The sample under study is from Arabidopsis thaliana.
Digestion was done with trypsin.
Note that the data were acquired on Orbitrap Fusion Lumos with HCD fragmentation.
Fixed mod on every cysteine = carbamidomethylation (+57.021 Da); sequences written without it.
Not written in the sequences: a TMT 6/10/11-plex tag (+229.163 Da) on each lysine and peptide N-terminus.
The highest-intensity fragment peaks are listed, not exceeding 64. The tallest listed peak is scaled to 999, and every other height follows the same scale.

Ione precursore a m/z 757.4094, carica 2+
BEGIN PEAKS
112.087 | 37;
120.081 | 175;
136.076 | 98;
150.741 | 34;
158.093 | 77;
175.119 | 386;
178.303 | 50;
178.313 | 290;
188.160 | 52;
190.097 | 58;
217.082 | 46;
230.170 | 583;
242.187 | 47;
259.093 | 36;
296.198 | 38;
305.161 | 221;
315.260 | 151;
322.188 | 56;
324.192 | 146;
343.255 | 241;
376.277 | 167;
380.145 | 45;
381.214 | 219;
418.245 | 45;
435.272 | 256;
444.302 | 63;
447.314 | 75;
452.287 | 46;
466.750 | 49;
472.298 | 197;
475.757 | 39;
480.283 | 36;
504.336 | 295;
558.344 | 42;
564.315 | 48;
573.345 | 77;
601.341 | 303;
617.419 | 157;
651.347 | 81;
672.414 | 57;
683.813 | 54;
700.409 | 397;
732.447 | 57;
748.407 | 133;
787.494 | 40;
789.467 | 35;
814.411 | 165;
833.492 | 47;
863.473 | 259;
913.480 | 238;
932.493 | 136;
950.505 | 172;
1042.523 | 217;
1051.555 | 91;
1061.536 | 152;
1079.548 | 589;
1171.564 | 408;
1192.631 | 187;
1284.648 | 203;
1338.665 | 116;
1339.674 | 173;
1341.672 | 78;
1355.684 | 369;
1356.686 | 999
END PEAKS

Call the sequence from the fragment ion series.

Precursor m/z 757.4094, charge 2+, neutral mass 1512.804 Da.

y series | from C-terminus | start H2O + H+ (19.018):
y1 175.119: +156.101 = R
y2 322.188: +147.069 = F
y3 435.272: +113.084 = L/I
y4 564.315: +129.043 = E
y5 651.347: +87.032 = S
y6 814.411: +163.064 = Y
y7 913.480: +99.069 = V
y8 1042.523: +129.043 = E
y9 1171.564: +129.041 = E
How far from the last y ion to MH+? 342.25 = L/I with the terminal +229.16

Series: b; read from: N-terminus; start: a proton (1.007):
b1 343.255: +342.248 = L/I with the terminal +229.16
b2 472.298: +129.043 = E
b3 601.341: +129.043 = E
b4 700.409: +99.068 = V
b5 863.473: +163.064 = Y
b6 950.505: +87.032 = S
b7 1079.548: +129.043 = E
b8 1192.631: +113.083 = L/I
Beyond the last b ion, up to the whole peptide (MH+, less water): 303.17 = a gap that may be F + R (this step gives no order)

LEEVYSEIFR, calculated mass 1512.803 Da, is the peptide that was matched. These steps cannot tell L from I.

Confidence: secure, 99%
Interpreted peaks:
| m/z | ion |
|---|---|
| 112.087 | Imm-R-NH3 |
| 120.081 | Imm-F |
| 136.076 | Imm-Y |
| 158.093 | y1-NH3 |
| 175.119 | y1 |
| 217.082 | internal SE |
| 230.170 | cleaved tag |
| 259.093 | internal EE |
| 305.161 | y2-NH3 |
| 315.260 | a1 |
| 322.188 | y2 |
| 343.255 | b1 |
| 380.145 | internal YSE |
| 418.245 | y3-NH3 |
| 435.272 | y3 |
| 444.302 | a2 |
| 472.298 | b2 |
| 564.315 | y4 |
| 573.345 | a3 |
| 601.341 | b3 |
| 651.347 | y5 |
| 672.414 | a4 |
| 700.409 | b4 |
| 748.407 | precursor-H2O^2 |
| 814.411 | y6 |
| 863.473 | b5 |
| 913.480 | y7 |
| 932.493 | b6-H2O |
| 950.505 | b6 |
| 1042.523 | y8 |
| 1051.555 | a7 |
| 1061.536 | b7-H2O |
| 1079.548 | b7 |
| 1171.564 | y9 |
| 1192.631 | b8 |